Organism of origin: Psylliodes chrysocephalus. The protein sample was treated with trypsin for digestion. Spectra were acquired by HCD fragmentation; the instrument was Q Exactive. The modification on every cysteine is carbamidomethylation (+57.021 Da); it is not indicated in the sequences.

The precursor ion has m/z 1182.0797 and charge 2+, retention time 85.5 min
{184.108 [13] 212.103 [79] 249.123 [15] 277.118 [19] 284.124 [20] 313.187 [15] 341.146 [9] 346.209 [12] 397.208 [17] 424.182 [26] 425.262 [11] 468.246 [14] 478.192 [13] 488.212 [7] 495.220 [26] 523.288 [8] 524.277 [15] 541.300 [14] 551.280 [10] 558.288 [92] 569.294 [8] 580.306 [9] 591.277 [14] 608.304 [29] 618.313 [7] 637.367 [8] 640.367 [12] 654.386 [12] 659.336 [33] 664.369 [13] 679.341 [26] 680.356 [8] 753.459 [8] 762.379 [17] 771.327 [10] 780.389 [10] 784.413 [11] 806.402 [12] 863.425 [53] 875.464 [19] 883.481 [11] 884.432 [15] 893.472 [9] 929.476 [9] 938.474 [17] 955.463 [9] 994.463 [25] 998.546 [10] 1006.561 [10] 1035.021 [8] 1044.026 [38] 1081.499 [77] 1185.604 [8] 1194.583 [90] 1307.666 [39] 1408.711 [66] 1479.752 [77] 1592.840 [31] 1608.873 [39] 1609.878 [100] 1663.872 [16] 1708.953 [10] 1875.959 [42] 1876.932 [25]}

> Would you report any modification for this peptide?
No reportable modification.

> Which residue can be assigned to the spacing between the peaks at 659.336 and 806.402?
The match is phenylalanine (F): gap 147.066, residue mass 147.068.

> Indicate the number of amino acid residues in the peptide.
22 residues.

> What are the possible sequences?
FEPNPDALATIISMGFTPDQAK (prob. 0.99)

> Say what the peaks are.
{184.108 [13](PN-CO internal) 212.103 [79](PN internal) 249.123 [15](a2) 277.118 [19](b2) 284.124 [20](PDA internal) 313.187 [15](unassigned) 341.146 [9](EPN internal) 346.209 [12](y3) 397.208 [17](PDAL internal) 424.182 [26](PNPD internal) 425.262 [11](unassigned) 468.246 [14](PDALA internal) 478.192 [13](unassigned) 488.212 [7](b4) 495.220 [26](PNPDA internal) 523.288 [8](unassigned) 524.277 [15](unassigned) 541.300 [14](unassigned) 551.280 [10](unassigned) 558.288 [92](y5) 569.294 [8](PDALAT internal) 580.306 [9](unassigned) 591.277 [14](unassigned) 608.304 [29](PNPDAL internal) 618.313 [7](unassigned) 637.367 [8](unassigned) 640.367 [12](unassigned) 654.386 [12](unassigned) 659.336 [33](y6) 664.369 [13](unassigned) 679.341 [26](unassigned) 680.356 [8](unassigned) 753.459 [8](unassigned) 762.379 [17](unassigned) 771.327 [10](b7) 780.389 [10](unassigned) 784.413 [11](unassigned) 806.402 [12](y7) 863.425 [53](y8) 875.464 [19](unassigned) 883.481 [11](unassigned) 884.432 [15](unassigned) 893.472 [9](unassigned) 929.476 [9](y18-H2O^2) 938.474 [17](y18^2) 955.463 [9](b9) 994.463 [25](y9) 998.546 [10](unassigned) 1006.561 [10](unassigned) 1035.021 [8](y20-H2O^2) 1044.026 [38](y20^2) 1081.499 [77](y10) 1185.604 [8](unassigned) 1194.583 [90](y11) 1307.666 [39](y12) 1408.711 [66](y13) 1479.752 [77](y14) 1592.840 [31](y15) 1608.873 [39](unassigned) 1609.878 [100](unassigned) 1663.872 [16](y16) 1708.953 [10](unassigned) 1875.959 [42](y18) 1876.932 [25](unassigned)}

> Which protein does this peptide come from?
Ubiquitin carboxyl-terminal hydrolase (PSYICH_LOCUS233, A0A9P0G6Y2), residues 675 to 696.

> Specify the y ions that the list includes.
y3, y5, y6, y7, y8, y9, y10, y11, y12, y13, y14, y15, y16, y18 and y20.